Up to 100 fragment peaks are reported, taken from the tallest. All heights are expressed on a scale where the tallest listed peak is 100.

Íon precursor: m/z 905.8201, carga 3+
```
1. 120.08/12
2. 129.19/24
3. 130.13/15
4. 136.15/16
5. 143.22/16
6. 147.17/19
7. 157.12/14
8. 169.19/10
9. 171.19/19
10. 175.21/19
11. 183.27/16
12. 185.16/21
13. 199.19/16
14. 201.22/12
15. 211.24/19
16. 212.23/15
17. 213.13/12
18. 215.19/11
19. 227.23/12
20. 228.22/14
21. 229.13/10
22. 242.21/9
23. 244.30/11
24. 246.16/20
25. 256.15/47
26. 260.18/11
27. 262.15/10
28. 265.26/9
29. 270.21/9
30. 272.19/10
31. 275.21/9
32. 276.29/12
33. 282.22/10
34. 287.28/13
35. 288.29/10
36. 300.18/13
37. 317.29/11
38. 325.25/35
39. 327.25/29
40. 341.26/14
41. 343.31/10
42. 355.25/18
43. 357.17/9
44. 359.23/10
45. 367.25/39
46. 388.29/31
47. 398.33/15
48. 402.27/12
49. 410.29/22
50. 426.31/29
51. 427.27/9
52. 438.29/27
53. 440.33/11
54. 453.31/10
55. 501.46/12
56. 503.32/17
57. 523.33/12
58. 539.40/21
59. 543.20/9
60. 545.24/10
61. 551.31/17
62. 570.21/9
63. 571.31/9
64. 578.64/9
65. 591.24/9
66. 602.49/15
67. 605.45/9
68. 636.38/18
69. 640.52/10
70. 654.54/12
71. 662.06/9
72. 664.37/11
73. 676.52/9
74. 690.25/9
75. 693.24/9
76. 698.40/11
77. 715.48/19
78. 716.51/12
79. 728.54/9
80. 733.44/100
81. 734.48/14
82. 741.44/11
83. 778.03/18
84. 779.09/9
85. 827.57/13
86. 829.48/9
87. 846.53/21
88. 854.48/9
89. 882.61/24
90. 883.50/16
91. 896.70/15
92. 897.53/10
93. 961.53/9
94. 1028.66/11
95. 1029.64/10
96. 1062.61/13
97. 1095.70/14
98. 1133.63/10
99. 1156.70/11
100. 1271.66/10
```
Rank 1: LPNILLN(deam)GTTGIAVGM(ox)ATDIPPHNLR - 85%
Formula: C119H199N33O37S
Precursor mass error: -1.5 ppm
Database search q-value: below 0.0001
Precursor neutral mass: 2714.438 Da
Residues the ladder does not order: L1-P2, L6-G11, I12-A13, V14-M16
Matched peaks: y1 175.21, y2 288.29, y3 402.27, y4 539.40, y5 636.38, y6 733.44, y6 2+ 367.25, y7 846.53, y8 961.53, y9 1062.61, y10 1133.63, b2 211.24, b3 325.25, b4 438.29, b5 551.31, b11 1095.70, b13 2+ 640.52, b17 2+ 827.57, y1-H2O 157.12, y6-H2O 715.48, y7-NH3 829.48, y2-H2O or y4 2+ 270.21, y6-H2O M+1 716.51, y6 M+1 734.48

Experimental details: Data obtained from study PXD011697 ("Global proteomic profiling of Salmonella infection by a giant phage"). The sample: organism: Salmonella enterica serovar Typhimurium; material: cells; medium: M9CA medium with glucose. Enzymatic digestion was performed using trypsin. MS used: Orbitrap Fusion Lumos. MS2 resolution: low (0.5 m/z tolerance).